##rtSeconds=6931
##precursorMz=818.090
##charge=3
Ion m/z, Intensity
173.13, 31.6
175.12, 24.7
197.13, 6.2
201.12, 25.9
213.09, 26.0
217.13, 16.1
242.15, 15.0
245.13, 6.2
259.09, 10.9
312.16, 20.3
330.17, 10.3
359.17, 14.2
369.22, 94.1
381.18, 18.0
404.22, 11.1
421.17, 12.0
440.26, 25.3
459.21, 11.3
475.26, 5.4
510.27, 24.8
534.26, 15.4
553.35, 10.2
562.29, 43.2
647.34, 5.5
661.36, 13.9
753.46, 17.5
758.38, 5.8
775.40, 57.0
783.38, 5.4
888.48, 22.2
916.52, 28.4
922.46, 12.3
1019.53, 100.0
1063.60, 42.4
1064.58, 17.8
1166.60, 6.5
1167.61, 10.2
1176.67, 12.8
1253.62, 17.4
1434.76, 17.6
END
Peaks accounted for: 1019.53 is y10; 775.40 is b7; 562.29 is y6; 173.13 is a2; 213.09 is internal PD; 201.12 is b2; 510.27 is y10(2+); 175.12 is y1; 888.48 is b8; 312.16 is internal PDV; 1253.62 is y12; 217.13 is internal FP-CO; 534.26 is b5; 242.15 is internal LQ; 359.17 is internal PFN; 661.36 is y7; 922.46 is y9; 421.17 is internal SDFA; 404.22 is y4; 1166.60 is y11; 245.13 is internal FP; 758.38 is b7-NH3; 647.34 is b6; 475.26 is y5
Interpretation: ISDFALQIPDVSFPFNVSAGATR
Reliability: 0.99
Mods: none; Intensity explained: 61%; From protein: Tetratricopeptide repeat protein (MXAN_6419, Q1CYI0); Observed mass: 2451.248 Da
Probably mixed in: TVEELFYSLLAPPR/2 at m/z 817.94, with 330.17 is b3; 369.22 is y3; 440.26 is y4; 459.21 is b4; 553.35 is y5; 753.46 is y7; 916.52 is y8; 1063.60 is y9; 1176.67 is y10; 1434.76 is y12

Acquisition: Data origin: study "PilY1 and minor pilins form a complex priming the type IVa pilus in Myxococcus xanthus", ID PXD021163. The biological source of the sample is Myxococcus xanthus DK 1622. Digestion enzyme: trypsin. The peptides were measured on Q Exactive.